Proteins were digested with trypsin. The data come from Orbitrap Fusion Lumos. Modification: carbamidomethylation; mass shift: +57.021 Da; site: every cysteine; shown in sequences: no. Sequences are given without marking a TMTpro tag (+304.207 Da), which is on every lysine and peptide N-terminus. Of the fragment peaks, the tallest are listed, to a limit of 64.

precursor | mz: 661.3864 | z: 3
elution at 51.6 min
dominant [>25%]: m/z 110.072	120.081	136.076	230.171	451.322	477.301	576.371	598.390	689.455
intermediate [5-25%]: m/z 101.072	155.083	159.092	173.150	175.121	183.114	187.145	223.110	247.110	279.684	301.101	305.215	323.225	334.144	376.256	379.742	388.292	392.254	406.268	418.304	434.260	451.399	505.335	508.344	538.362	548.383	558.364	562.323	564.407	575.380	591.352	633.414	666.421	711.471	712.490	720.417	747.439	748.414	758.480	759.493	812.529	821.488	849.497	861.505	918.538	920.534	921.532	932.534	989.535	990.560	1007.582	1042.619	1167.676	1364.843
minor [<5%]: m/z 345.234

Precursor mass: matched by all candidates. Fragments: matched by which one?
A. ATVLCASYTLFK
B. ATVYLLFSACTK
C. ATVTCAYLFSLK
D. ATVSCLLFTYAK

ATVLCASYTLFK, candidate A. The b and y ions that match come to 10 for A, 4 for B, 5 for C and 4 for D.

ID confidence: 0.99
Peak labels: y1 451.322, b4 689.455, b3 576.371, y2 598.390, Imm-Y 136.076, Imm-F 120.081, b2 477.301, whole tag 305.215, b5 849.497, y3 711.471, b7-18 989.535, a3 548.383, b6 920.534, b3-18 558.364, y4 812.529, b1 376.256, a5 821.488